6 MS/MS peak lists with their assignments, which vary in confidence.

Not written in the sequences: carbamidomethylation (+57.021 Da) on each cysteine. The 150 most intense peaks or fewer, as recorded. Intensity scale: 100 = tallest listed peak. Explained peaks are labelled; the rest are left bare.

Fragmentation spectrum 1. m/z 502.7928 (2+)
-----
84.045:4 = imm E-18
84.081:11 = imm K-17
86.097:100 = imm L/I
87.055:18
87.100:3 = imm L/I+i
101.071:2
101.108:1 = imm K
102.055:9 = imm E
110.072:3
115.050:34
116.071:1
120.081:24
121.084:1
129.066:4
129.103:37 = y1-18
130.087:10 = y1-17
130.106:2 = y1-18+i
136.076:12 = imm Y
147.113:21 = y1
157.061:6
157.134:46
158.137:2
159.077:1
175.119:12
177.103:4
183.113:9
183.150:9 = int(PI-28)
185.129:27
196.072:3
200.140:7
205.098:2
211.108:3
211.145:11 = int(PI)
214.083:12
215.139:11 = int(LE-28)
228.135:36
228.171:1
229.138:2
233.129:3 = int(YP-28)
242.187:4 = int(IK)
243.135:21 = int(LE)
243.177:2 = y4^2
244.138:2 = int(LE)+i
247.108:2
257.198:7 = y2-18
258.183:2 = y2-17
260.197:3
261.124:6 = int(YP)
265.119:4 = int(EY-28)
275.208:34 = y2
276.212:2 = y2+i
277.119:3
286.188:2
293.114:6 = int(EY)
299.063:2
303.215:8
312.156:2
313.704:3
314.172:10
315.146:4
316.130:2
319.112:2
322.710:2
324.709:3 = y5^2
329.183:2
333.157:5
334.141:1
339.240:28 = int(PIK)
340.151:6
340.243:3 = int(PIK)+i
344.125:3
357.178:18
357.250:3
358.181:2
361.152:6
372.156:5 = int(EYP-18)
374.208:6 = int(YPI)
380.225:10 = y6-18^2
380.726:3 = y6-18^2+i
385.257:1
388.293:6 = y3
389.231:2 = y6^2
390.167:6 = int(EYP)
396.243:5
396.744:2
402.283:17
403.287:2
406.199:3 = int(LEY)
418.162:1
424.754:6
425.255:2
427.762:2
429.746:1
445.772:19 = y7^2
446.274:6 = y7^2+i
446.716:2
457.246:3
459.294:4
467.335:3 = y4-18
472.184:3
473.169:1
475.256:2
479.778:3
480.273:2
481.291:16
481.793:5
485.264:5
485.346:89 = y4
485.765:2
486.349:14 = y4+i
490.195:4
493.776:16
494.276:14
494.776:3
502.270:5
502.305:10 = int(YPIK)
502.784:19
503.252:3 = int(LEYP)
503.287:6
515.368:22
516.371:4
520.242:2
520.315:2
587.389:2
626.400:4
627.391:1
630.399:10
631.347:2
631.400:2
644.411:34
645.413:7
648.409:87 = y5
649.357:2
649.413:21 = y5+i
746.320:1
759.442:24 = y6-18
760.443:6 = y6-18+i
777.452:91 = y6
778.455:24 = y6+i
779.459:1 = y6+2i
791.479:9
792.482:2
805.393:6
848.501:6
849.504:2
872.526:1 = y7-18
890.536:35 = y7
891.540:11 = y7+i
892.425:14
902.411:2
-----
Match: (ac)-ALEYPIKK selected as M+1 [high]

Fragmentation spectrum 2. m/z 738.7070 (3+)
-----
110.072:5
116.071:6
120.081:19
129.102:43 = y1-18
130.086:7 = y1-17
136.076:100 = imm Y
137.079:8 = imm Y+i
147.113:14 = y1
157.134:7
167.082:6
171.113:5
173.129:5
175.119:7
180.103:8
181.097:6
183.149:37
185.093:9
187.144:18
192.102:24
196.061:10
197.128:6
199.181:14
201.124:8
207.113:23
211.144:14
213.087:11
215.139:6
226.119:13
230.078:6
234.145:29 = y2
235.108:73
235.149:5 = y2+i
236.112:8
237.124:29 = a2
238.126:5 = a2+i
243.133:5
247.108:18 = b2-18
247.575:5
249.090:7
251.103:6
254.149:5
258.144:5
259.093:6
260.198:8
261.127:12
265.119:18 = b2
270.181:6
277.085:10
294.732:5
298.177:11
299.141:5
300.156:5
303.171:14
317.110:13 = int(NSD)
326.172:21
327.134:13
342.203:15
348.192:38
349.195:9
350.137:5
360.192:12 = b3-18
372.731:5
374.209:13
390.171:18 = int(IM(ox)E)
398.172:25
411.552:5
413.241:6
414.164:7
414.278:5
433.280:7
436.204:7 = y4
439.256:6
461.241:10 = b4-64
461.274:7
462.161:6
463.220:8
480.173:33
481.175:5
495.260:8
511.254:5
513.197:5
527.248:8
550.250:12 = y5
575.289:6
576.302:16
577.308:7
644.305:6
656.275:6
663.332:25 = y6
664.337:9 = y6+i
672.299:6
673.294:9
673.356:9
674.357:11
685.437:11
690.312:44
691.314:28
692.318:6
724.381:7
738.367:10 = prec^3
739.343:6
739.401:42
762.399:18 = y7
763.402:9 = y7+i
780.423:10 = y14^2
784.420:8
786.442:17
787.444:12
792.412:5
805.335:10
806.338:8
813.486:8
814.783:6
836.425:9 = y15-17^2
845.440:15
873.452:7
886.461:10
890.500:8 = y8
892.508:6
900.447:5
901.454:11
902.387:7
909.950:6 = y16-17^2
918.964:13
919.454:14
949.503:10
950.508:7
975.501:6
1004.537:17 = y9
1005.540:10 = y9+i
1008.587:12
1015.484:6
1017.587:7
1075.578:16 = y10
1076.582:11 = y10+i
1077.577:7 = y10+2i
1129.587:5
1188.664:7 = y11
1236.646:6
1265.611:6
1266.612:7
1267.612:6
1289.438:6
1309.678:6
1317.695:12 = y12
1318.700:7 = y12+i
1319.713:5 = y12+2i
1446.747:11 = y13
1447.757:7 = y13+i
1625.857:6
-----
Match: YTIM(ox)ELEELANKVLNSDSK selected as M+1 [very high]

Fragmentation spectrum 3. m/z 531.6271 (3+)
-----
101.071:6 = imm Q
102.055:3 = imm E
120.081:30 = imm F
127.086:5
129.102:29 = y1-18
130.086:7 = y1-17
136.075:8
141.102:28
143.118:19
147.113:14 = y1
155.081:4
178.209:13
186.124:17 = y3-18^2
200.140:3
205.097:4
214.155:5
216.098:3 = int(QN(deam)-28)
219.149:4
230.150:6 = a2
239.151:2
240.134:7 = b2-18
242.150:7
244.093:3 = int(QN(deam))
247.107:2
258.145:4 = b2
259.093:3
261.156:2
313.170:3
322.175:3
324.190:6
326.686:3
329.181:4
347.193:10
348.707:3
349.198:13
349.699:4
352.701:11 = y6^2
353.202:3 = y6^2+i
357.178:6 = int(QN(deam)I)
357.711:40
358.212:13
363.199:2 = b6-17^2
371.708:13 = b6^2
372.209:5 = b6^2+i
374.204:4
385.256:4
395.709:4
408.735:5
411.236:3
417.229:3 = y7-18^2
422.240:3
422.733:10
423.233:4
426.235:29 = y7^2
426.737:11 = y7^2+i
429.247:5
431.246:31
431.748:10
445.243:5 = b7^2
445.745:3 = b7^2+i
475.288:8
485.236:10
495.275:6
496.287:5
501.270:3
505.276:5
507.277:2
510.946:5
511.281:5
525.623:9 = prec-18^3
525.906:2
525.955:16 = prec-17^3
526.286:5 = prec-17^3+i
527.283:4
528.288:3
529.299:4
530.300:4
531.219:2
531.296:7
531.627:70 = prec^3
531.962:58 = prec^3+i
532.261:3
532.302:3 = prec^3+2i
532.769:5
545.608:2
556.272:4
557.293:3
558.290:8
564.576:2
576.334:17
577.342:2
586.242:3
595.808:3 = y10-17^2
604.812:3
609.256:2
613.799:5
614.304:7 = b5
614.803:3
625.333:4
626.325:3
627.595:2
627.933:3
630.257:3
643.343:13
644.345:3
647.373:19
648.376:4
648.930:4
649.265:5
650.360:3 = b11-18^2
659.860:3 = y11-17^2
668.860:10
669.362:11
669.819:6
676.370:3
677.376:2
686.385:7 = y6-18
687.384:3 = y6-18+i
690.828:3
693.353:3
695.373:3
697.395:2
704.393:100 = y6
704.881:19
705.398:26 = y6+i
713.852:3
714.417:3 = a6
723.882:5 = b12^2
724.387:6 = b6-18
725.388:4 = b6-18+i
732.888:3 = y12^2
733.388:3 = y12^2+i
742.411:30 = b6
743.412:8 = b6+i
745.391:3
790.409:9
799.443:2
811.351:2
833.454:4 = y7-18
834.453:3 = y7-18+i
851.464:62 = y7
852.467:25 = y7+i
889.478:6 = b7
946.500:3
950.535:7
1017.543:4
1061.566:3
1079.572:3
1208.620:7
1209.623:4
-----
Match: KEQN(deam)IKFN(deam)SILEK [moderate]; KEQ(deam)NIKFN(deam)SILEK [very low]
These differ only in where the modification sits.

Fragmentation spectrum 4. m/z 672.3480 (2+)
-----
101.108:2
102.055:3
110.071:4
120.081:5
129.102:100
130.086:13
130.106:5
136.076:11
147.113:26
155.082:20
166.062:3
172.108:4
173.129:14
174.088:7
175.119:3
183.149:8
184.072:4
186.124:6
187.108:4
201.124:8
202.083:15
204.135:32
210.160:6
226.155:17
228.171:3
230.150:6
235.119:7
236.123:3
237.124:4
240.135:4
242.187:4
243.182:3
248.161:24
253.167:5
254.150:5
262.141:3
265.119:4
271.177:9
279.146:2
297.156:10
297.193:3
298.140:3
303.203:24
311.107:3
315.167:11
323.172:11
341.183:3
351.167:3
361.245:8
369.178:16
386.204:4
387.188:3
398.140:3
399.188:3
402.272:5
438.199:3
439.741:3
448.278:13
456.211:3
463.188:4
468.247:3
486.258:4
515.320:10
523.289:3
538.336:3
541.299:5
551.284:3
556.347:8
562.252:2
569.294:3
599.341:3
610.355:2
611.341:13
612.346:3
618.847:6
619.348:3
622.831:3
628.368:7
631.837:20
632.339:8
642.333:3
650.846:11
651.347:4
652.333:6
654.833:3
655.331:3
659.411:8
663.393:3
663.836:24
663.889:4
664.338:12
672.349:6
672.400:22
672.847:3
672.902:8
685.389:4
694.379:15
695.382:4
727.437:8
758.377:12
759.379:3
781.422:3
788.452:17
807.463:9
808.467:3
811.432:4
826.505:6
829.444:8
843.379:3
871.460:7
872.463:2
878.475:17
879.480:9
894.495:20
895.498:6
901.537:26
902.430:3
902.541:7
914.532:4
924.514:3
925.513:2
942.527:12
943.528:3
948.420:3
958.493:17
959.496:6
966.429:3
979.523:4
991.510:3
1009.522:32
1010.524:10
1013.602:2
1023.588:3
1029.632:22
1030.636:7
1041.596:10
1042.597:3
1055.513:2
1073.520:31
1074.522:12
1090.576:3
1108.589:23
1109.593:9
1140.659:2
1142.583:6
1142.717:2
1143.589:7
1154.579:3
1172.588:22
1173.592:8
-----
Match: no peptide assigned

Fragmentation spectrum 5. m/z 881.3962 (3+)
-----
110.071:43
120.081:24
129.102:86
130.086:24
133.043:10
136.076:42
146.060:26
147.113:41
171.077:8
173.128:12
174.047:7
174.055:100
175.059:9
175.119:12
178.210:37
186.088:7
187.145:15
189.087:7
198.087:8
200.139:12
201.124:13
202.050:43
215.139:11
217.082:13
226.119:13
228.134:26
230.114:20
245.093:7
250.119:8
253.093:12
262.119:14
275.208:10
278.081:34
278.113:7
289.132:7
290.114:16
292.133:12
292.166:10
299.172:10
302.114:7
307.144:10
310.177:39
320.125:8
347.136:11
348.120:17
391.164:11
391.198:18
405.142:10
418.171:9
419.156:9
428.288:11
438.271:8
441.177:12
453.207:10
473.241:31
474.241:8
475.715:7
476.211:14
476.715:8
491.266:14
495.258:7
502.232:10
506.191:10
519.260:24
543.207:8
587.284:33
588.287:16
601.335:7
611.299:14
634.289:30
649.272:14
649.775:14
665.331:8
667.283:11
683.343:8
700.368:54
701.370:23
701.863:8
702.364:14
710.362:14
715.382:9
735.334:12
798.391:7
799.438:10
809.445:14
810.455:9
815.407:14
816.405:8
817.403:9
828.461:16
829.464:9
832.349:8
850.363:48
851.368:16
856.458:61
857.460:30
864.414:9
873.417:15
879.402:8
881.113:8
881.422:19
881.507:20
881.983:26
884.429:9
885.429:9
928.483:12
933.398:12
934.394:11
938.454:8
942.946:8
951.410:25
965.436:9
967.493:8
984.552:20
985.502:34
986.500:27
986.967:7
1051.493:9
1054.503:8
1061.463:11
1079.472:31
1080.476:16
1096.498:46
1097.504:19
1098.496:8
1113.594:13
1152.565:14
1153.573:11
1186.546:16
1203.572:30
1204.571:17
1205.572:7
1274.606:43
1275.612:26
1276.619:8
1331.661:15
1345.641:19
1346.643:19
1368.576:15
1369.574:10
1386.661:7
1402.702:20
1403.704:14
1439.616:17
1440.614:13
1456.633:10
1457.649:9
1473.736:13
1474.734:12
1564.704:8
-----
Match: unknown

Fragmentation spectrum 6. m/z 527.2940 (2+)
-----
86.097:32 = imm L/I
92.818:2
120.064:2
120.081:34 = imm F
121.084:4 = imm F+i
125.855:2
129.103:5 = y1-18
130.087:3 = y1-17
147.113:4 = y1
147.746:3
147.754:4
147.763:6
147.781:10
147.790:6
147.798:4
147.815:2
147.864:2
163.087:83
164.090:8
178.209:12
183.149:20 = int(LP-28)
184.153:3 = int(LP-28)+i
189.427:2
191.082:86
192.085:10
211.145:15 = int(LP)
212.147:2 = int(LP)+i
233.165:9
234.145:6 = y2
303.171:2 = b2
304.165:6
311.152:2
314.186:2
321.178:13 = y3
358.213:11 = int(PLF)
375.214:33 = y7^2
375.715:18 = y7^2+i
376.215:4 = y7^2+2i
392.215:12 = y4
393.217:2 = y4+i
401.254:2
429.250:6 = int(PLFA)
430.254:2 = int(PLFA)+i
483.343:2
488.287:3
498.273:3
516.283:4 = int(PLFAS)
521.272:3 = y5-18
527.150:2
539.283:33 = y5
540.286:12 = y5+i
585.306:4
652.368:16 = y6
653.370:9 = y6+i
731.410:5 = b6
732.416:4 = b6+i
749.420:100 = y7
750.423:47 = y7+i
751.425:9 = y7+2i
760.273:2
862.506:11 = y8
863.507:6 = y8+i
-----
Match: (ac)-FLPLFASSK selected as M+2 [high]

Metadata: Sample species: Borreliella burgdorferi.